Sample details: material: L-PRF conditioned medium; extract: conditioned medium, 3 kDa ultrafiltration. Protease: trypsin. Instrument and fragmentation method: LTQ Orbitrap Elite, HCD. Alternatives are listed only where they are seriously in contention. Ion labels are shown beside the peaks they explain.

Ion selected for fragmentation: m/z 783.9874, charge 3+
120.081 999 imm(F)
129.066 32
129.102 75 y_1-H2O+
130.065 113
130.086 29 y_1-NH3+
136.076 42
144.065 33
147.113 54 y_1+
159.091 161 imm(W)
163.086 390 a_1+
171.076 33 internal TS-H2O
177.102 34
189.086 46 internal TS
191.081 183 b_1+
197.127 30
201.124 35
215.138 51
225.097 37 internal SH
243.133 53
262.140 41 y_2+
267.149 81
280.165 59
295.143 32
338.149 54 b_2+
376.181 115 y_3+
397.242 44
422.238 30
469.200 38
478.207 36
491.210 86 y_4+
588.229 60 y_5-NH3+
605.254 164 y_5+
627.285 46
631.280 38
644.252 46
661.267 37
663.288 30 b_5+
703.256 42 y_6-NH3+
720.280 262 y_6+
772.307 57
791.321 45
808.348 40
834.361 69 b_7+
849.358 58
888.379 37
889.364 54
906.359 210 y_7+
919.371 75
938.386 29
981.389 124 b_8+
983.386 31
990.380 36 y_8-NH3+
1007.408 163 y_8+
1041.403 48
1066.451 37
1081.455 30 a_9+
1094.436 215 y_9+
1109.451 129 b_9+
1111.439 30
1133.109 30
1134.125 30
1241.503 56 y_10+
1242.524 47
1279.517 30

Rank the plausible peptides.
[+43.0058]-FFTSHNGM[+15.9949]QFSTWDNDNDK, probability 0.90

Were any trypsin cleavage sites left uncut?
Zero.

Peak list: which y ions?
y1, y2, y3, y4, y5, y6, y7, y8, y9 and y10.

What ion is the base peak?
The ion at m/z 120.081 is imm(F), corresponding to the immonium ion of phenylalanine.

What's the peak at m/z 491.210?
For m/z 491.210, the assignment is y_4+: the last 4 residues (DNDK), charge 1+.